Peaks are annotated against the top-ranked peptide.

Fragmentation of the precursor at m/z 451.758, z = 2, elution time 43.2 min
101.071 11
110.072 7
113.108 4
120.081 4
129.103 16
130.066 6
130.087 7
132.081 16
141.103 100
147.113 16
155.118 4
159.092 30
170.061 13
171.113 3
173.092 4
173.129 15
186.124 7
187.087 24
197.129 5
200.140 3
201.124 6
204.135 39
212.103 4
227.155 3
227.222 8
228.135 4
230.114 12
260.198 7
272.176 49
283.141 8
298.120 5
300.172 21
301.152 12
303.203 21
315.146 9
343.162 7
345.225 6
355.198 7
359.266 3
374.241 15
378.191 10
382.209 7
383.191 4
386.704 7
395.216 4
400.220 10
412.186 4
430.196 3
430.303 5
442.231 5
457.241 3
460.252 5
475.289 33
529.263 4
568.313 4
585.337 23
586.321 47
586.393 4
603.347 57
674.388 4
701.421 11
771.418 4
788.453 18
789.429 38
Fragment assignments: {"y6": 603.347, "a2": 272.176, "y6-NH3": 586.321, "y2": 204.135, "y7": 789.429, "y5": 475.289, "immonium W": 159.092, "y6-H2O": 585.337, "b2": 300.172, "y3": 303.203, "y1-H2O": 129.103, "y1": 147.113, "y4": 374.241, "internal-QTA": 301.152, "internal-QT": 230.114, "immonium Q": 101.071, "internal-QTAV": 400.220, "internal-WQ": 315.146, "internal-QTA-H2O": 283.141, "y1-NH3": 130.087, "y7-NH3²⁺": 386.704, "y2-H2O": 186.124, "y7-H2O": 771.418, "internal-QT-H2O": 212.103, "internal-TA": 173.092, "y7²⁺": 395.216, "internal-AVG": 228.135, "internal-AV": 171.113}
Best match: LWQTAVGK (99%)
Modified residues: none
Chemical formula: C42H67N11O11
Intensity explained: 60%
Bond coverage: 7 of 7
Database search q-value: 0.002
Protein match: Serine-threonine kinase receptor-associated protein (strap, Q7ZW92)
Protein positions: 292-299
Organism: Danio rerio
Measured neutral mass: 901.501 Da

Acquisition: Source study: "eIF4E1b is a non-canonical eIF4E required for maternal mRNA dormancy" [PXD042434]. Taxon: Danio rerio. Anti-GFP agarose immunoprecipitation from oocyte or embryo lysates, on-bead tryptic digestion; nanoLC (PepMap C18, 120 min gradient) on Orbitrap Exploris 480 or Orbitrap Eclipse with FAIMS, data-dependent acquisition. For digestion, trypsin was used. Acquired with HCD fragmentation.